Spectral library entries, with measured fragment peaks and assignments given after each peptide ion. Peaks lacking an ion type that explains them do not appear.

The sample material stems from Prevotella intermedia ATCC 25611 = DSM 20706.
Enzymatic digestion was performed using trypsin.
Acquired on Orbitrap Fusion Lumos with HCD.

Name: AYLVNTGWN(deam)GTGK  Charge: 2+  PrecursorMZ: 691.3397
235.1075 (100) = b2
935.4208 (75) = y9
348.1917 (61) = b3
207.1126 (56) = a2
477.2302 (47) = y5
1034.4890 (45) = y10
362.2034 (36) = y4
720.3306 (33) = y7
136.0754 (31) = Imm-Y
821.3784 (30) = y8
918.3974 (21) = y9-NH3
1147.5721 (18) = y11
185.1645 (17) = int. LV-CO
917.4100 (14) = y9-H2O
663.3096 (12) = y6
213.1595 (8) = int. LV
1017.4667 (7) = y10-NH3
129.1020 (7) = y1-H2O
1016.4811 (7) = y10-H2O
204.1342 (7) = y2
147.1126 (6) = y1
277.1544 (5) = int. YL
216.0977 (5) = int. NT
249.1596 (5) = int. YL-CO
305.1822 (5) = y3
447.2597 (4) = b4
803.3685 (4) = y8-H2O
327.2022 (4) = int. LVN
1130.5471 (4) = y11-NH3
419.2660 (3) = a4
Confidence: almost certain

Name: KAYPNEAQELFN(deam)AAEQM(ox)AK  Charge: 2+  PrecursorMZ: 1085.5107
1053.5060 (100) = p-CH4SO^2+
363.2025 (90) = b3
129.1017 (54) = y1-H2O
365.1848 (52) = y3
1743.8062 (52) = y16-CH4SO
700.3620 (52) = y7-CH4SO
1139.5419 (48) = y10
341.1453 (47) = int. PNE
764.3597 (47) = y7
1406.6628 (44) = b12
345.1920 (37) = b3-H2O
412.1834 (36) = int. PNEA
962.4568 (35) = y9-CH4SO
774.3713 (33) = b7
1026.4518 (30) = y9
493.2424 (29) = y4
1548.7252 (29) = b14
1031.4757 (28) = b9
1807.7931 (28) = y16
147.1127 (27) = y1
1677.7732 (27) = b15
301.1860 (27) = y3-CH4SO
1204.5758 (25) = y11-CH4SO
669.2866 (25) = int. PNEAQE
429.2457 (24) = y4-CH4SO
1332.6448 (23) = y12-CH4SO
218.1497 (22) = y2
815.3912 (22) = y8-CH4SO
Confidence: almost certain